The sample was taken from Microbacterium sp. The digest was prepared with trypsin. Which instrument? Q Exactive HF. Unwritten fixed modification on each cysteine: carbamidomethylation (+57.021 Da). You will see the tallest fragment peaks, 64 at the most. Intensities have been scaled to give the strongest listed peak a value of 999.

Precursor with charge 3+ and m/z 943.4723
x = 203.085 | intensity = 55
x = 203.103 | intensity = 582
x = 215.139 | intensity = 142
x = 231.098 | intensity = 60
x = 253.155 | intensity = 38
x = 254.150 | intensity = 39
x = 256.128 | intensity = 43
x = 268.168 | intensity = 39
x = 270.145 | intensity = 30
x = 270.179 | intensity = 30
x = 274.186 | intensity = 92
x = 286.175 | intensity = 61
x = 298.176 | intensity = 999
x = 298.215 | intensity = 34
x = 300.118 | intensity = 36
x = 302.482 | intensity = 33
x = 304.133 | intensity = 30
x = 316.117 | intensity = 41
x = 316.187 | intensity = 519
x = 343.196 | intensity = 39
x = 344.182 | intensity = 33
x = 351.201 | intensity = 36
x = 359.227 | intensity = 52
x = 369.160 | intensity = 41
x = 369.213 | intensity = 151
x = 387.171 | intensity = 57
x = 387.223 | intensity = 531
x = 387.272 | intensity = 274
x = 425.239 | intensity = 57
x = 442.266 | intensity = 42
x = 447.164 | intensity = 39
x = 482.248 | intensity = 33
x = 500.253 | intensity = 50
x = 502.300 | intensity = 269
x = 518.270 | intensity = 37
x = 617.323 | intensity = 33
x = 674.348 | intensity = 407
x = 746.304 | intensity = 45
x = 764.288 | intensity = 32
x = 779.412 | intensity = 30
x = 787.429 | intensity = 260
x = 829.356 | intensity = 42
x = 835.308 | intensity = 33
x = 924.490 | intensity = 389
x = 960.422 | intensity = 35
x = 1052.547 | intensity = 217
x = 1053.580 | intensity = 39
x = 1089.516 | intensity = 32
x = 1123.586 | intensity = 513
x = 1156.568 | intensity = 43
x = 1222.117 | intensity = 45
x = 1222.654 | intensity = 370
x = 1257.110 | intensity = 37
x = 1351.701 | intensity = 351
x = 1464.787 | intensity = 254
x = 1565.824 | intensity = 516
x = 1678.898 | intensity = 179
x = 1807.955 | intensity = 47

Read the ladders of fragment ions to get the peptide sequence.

With m/z 943.4723 and charge 3+, the precursor has a neutral mass of 2827.395 Da.

Here is the y series, read from the C-terminus and starting from water plus a proton (19.018):
y2 274.186: +255.168 = a mass that would fit R + V
y3 387.272: +113.086 = L/I
y4 502.300: +115.028 = D
y5 617.323: +115.023 = D
y6 674.348: +57.025 = G
y7 787.429: +113.081 = L/I
y8 924.490: +137.061 = H
y9 1052.547: +128.057 = Q
y10 1123.586: +71.039 = A
y11 1222.654: +99.068 = V
y12 1351.701: +129.047 = E
y13 1464.787: +113.086 = L/I
y14 1565.824: +101.037 = T
y15 1678.898: +113.074 = L/I
y16 1807.955: +129.057 = E
The whole peptide (MH+) lies 1020.45 above the last y ion, matching residues not identified by this step

Reading the b ions from the N-terminus, with a proton (1.007) as the start:
b2 203.103: +202.096 = a mass that would fit A + M, or T + T
b3 316.187: +113.084 = L/I
b4 387.223: +71.036 = A
b5 518.270: +131.047 = M

Across the two ladders, b 518.270 to the complement of y 1807.955: 503.18 = residues not identified by this step

Result: <gap 202.096>LAM<gap 503.18>ELTLEVAQHLGDDL<gap 255.168>, incomplete where a mass is shown. L stands for leucine or isoleucine, which have the same mass.

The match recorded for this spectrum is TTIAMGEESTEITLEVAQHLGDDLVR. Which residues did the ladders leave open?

TT accounts for the 202.096 gap (calc. 202.095).
GEEST accounts for the 503.18 gap (calc. 503.186).
VR accounts for the 255.168 gap (calc. 255.170).
Calculated mass 2827.391 Da; observed 2827.395 Da.

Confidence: 0.99
Identified fragments: b3-H2O at 298.176; b2 at 203.103; b4 at 387.223; b3 at 316.187; y14 at 1565.824; y10 at 1123.586; y6 at 674.348; y8 at 924.490; y11 at 1222.654; y12 at 1351.701; y3 at 387.272; y4 at 502.300; y7 at 787.429; y13 at 1464.787; y9 at 1052.547; y15 at 1678.898; b4-H2O at 369.213; int TI at 215.139; y2 at 274.186; int TIA at 286.175; int TE at 231.098; int AM at 203.085; a4 at 359.227; b5-H2O at 500.253; y16 at 1807.955; int TIA-H2O at 268.168; b5 at 518.270; y23++ at 1257.110; int TEI at 344.182; y5 at 617.323